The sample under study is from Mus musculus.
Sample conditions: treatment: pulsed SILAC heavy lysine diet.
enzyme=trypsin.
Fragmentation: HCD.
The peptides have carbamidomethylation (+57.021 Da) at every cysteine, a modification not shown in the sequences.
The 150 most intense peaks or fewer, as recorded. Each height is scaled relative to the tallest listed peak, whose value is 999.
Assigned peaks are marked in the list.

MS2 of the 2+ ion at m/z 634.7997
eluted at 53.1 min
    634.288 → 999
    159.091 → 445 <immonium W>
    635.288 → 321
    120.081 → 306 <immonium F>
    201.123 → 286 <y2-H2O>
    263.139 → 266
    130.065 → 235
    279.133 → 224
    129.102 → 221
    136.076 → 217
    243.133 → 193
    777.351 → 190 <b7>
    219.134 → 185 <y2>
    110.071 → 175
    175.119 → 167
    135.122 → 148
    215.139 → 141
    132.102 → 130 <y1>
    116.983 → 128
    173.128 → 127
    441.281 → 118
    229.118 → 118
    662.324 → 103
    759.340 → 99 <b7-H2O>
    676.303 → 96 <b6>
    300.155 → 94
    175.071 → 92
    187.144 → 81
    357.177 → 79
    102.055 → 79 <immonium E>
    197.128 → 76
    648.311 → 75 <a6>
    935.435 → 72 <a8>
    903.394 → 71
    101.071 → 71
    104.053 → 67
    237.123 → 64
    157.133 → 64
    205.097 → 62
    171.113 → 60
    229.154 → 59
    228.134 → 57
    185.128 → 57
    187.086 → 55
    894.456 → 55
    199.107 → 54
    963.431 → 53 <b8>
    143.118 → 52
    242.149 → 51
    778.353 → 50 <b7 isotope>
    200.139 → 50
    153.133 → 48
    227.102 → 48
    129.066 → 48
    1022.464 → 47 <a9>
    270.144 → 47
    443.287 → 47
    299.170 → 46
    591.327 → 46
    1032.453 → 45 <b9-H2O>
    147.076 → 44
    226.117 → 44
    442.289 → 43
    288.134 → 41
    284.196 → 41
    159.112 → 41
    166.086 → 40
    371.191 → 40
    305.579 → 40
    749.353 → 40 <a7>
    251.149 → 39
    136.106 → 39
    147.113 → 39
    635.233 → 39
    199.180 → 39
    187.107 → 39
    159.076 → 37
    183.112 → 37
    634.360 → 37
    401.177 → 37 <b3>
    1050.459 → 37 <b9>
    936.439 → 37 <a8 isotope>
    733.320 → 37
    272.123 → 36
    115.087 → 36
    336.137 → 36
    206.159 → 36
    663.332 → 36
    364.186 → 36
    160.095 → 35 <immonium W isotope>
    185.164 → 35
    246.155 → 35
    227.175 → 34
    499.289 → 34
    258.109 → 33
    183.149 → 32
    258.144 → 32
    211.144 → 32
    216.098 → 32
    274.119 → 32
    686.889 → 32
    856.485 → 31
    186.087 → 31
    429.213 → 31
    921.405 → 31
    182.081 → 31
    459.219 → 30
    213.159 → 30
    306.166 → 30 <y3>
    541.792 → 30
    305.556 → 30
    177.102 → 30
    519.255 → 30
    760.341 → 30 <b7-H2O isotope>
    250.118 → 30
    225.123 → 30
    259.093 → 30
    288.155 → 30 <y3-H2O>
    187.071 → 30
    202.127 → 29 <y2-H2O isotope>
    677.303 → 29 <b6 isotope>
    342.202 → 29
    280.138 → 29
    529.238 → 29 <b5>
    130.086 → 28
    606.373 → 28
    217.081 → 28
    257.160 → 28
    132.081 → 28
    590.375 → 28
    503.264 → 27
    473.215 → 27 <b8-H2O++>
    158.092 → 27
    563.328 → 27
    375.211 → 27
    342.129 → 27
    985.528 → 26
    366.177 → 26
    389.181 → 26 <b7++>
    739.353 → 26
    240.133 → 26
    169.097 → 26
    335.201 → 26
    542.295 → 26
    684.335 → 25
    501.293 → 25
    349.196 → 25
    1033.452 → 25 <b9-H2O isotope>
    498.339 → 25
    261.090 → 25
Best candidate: REDAGFTWSSL - very strong, 99%
Chemical formula: C56H81N15O19
Precursor error: +1.2 ppm
Explained intensity: 24%
Protein: Lactotransferrin (Ltf, P08071)
Peptide ends: one end was not made by the enzyme
Order taken from the database: R1-D3, A4-G5